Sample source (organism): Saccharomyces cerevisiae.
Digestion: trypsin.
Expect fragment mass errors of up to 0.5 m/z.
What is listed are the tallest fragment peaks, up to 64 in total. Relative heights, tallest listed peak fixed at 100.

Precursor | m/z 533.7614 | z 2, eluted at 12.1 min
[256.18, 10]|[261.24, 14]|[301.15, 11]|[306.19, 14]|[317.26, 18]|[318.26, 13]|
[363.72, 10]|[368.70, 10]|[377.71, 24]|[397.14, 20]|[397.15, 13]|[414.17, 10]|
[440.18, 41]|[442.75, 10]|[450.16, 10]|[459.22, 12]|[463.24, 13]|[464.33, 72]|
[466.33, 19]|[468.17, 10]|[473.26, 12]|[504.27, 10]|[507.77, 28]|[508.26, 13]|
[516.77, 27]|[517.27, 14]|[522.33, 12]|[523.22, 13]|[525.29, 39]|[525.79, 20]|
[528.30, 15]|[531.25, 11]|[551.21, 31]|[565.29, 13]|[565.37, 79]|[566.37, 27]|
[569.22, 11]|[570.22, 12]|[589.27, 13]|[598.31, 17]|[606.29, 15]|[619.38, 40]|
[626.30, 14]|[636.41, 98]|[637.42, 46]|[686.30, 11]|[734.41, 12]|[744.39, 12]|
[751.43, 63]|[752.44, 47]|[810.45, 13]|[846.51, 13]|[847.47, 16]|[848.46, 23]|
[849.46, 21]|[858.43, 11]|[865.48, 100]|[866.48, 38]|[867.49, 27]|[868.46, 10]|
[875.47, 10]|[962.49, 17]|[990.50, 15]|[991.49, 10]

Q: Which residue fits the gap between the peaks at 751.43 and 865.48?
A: gap=114.05; residue=asparagine (N); residue mass=114.04

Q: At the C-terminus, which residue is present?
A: K = lysine.

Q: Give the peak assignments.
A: y8 = 865.48, y6 = 636.41, y5 = 565.37, y4 = 464.33, y7 = 751.43, y6 13C = 637.42, y6-NH3 = 619.38, y8 13C = 866.48, y5 13C = 566.37, y8-NH3 = 848.46, y3 = 317.26, y9-NH3 = 962.49, y8-H2O = 847.47, y7-NH3 = 734.41, b4-NH3 = 414.17

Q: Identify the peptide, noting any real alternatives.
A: SNNDATFGIK
Chance of being right: 0.99
Alternative assignments: -

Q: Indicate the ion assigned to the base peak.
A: m/z 865.48 is due to y8, that is, the last 8 residues (NDATFGIK), charge 1+.

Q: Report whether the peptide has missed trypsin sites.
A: Zero.

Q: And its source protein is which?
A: Glucose-signaling factor 2 (GSF2, Q04697), residues 386 to 395.

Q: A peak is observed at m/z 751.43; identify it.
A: The m/z 751.43 peak is y7, meaning the last 7 residues (DATFGIK), charge 1+.